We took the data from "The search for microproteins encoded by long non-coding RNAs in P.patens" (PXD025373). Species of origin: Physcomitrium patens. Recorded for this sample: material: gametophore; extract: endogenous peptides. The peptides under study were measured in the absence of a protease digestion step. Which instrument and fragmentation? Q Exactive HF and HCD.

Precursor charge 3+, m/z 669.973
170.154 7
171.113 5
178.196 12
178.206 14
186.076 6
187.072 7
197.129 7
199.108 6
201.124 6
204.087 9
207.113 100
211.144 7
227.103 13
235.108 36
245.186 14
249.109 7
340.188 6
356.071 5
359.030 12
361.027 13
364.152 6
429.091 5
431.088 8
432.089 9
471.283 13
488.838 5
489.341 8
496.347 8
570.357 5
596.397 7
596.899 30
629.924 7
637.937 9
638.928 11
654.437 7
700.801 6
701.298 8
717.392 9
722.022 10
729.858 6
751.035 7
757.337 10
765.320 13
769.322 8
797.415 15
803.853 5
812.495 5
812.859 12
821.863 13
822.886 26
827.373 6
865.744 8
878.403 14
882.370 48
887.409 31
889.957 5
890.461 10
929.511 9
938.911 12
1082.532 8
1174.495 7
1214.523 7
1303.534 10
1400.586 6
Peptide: SFEGEGEGKDEKEDPELL
ID confidence: highly likely, 90%
PTMs: none
Cleavages seen: 6 of 17
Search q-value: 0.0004
Precursor neutral mass: 2006.897 Da
Residues whose order the peaks leave open: S1-F2, G4-E5, G6-D14, P15-E16
Interpreted peaks: 207.113 a2+ | 882.370 b16++ | 235.108 b2+ | 887.409 y16++ | 822.886 y15++ | 878.403 y16-H2O++ | 245.186 y2+ | 471.283 y4+ | 227.103 int(PE) | 938.911 b17++ | 769.322 b14++ | 187.072 int(EG) | 729.858 y13++ | 199.108 int(PE-CO) | 364.152 b3+ | 340.188 int(PEL)